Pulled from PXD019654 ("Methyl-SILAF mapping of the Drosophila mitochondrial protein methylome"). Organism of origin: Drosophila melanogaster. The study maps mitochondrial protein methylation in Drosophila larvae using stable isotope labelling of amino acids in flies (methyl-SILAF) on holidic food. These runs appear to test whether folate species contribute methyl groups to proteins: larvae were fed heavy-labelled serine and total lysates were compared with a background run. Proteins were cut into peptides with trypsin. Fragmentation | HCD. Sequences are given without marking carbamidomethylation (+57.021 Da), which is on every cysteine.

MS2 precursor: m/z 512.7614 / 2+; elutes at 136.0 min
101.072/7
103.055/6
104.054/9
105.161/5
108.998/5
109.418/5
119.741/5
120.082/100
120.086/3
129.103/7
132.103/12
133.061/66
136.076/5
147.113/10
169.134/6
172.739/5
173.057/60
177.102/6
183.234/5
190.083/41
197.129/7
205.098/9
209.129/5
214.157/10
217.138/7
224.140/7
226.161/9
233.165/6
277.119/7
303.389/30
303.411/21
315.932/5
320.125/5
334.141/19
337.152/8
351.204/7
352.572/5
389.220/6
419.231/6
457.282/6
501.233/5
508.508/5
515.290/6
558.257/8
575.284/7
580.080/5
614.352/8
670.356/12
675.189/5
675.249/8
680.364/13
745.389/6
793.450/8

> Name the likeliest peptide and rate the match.
QLFEGLFGN [high, 98%]

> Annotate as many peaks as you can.
101.072 is a1, 120.082 is immonium F, 133.061 is y1, 173.057 is y2-NH3, 177.102 is internal FG-CO, 190.083 is y2, 205.098 is internal FG, 214.157 is a2, 224.140 is b2-H2O, 277.119 is internal FE, 320.125 is y3-NH3, 334.141 is internal FEG, 337.152 is y3, 389.220 is b3, 501.233 is b4-NH3, 558.257 is b5-NH3, 575.284 is b5, 670.356 is b6-H2O

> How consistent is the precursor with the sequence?
The deviation from the calculated m/z of 512.7585 is +5.6 ppm.